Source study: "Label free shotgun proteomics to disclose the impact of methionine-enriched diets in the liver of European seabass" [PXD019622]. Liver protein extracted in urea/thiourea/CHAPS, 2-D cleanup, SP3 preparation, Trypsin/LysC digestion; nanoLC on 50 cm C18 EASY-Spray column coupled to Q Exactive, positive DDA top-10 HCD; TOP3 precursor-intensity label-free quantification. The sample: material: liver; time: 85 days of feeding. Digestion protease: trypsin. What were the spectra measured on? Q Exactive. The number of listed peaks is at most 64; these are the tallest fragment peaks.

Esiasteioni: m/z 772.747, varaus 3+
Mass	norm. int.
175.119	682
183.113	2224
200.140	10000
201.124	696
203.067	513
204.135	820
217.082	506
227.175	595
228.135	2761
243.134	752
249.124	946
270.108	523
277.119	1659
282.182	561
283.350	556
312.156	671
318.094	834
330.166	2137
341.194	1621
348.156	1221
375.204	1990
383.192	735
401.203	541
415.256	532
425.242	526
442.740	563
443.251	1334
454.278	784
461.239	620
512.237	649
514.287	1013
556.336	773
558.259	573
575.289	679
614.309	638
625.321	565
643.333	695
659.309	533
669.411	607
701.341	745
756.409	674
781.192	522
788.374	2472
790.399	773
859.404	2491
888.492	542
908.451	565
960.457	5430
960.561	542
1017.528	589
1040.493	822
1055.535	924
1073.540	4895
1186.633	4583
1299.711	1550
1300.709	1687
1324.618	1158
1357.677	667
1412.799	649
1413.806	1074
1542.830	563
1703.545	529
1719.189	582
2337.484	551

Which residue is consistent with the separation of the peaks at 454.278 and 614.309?
Spacing 160.031 -> cysteine (C) with carbamidomethylation, residue mass 160.031.

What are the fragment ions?
204.135 [y2+ +GK] | 341.194 [y3+ +H] | 454.278 [y4+ +L] | 614.309 [y5+ +C(+57.02)] | 701.341 [y6+ +S] | 788.374 [y7+ +S] | 859.404 [y8+ +A] | 960.457 [y9+ +T] | 1073.540 [y10+ +L] | 1186.633 [y11+ +I] | 1299.711 [y12+ +I] | 1412.799 [y13+ +L] | 228.135 [b2+ +NL] | 375.204 [b3+ +F] | 575.289 [b5+ +EA] | 1017.528 [b9+] | 1055.535 [y10-H2O+] | 558.259 [b5-NH3+] | 200.140 [a2+] | 183.113 [int(LS-H2O)] | 201.124 [int(LS)] | 217.082 [int(SE)] | 227.175 [int(LI)] | 243.134 [int(EL)] | 249.124 [int(FE-CO)] | 277.119 [int(FE)] | 312.156 [int(LSE-H2O)] | 330.166 [int(LSE)] | 348.156 [int(FEA)] | 401.203 [int(EALS)] | 443.251 [int(LSEL)] | 461.239 [int(LFEA)] | 1300.709 [y12+ M+1] | 1413.806 [y13+ M+1]

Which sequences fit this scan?
NLFEALSELIILTASSC(+57.02)LHGK (99%)